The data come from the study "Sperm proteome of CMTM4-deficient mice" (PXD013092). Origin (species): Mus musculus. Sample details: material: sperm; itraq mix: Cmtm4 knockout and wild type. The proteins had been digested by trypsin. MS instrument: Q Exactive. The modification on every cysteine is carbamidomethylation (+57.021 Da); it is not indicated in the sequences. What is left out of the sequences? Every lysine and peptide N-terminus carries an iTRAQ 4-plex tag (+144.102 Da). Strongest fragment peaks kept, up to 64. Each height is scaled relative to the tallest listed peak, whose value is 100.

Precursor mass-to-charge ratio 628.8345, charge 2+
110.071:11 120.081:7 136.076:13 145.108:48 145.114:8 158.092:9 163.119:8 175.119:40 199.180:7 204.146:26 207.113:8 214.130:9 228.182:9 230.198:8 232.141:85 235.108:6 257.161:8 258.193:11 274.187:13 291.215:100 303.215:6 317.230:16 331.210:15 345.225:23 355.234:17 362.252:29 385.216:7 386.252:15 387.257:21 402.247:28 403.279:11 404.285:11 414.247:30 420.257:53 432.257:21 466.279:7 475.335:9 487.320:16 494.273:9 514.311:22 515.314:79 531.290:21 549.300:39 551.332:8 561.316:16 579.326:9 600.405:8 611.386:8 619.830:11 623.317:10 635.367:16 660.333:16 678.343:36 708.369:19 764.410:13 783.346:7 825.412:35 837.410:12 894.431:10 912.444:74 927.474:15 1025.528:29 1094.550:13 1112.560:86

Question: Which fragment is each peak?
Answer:
- y1+ +K, 291.215
- y2+ +E, 420.257
- y3+ +E, 549.300
- y4+ +E, 678.343
- y5+ +F, 825.412
- y6+ +S, 912.444
- y7+ +I, 1025.528
- b1+ +S, 232.141
- b2+ +I, 345.225
- b3+ +S, 432.257
- b4+ +F, 579.326
- b5+ +E, 708.369
- b6+ +E, 837.410
- y1-NH3+, 274.187
- y2-H2O+, 402.247
- y3-H2O+, 531.290
- y4-H2O+, 660.333
- y6-H2O+, 894.431
- b3-H2O+, 414.247
- b4-H2O+, 561.316
- a1+, 204.146
- a2+, 317.230
- a4+, 551.332
- p-H2O++, 619.830
- internal SF-CO, 207.113
- internal SF, 235.108
- immonium F, 120.081
- cleaved tag, 145.108

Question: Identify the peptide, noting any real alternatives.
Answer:
1) SISFEEEK | 99%

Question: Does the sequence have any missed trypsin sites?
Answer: Missed cleavages: none.

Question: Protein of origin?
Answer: Transmembrane 9 superfamily member 2 (Tm9sf2, P58021), residues 271 to 278.

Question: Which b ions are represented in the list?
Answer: b1, b2, b3, b4, b5 and b6.